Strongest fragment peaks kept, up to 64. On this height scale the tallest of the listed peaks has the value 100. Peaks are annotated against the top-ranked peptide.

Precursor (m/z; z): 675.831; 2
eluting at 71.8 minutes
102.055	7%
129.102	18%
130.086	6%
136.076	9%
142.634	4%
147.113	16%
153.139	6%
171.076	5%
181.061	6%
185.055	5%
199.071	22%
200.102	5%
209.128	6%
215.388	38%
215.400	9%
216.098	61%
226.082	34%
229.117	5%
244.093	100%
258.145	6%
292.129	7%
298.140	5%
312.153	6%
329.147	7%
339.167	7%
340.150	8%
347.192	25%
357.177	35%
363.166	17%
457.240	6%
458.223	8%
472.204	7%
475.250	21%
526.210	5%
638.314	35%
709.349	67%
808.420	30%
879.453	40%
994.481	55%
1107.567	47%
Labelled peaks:
102.055  Imm-E
129.102  y1-H2O
130.086  y1-NH3
136.076  Imm-Y
147.113  y1
200.102  internal-QA
216.098  a2
226.082  b2-H2O
229.117  internal-LD
244.093  b2
258.145  y2-H2O
292.129  internal-YQ
329.147  internal-QAE
339.167  b3-H2O
340.150  b3-NH3
347.192  y3
357.177  b3
363.166  internal-AYQ
457.240  y4-H2O
458.223  y4-NH3
472.204  b4
475.250  y4
526.210  b5-NH3
638.314  y5
709.349  y6
808.420  y7
879.453  y8
994.481  y9
1107.567  y10
Ranking: {"NELDAVAYQAEK": "confident, 99%"}
Modified residues: none
Molecular formula: C58H91N15O22
Monoisotopic mass: 1349.6463 Da
Share of listed intensity explained: 86%
Backbone bonds with an ion: 9 of 11
Residues whose order the peaks leave open: N1-E2, A10-E11

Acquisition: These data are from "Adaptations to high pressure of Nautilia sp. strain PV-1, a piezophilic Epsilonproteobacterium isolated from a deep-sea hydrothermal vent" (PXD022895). This sample is of Nautilia sp. PV-1 origin. Sample details: strain: PV-1; material: cells; genome: NZ_CP026530. Proteolytic enzyme: trypsin. Instrument = Q Exactive HF.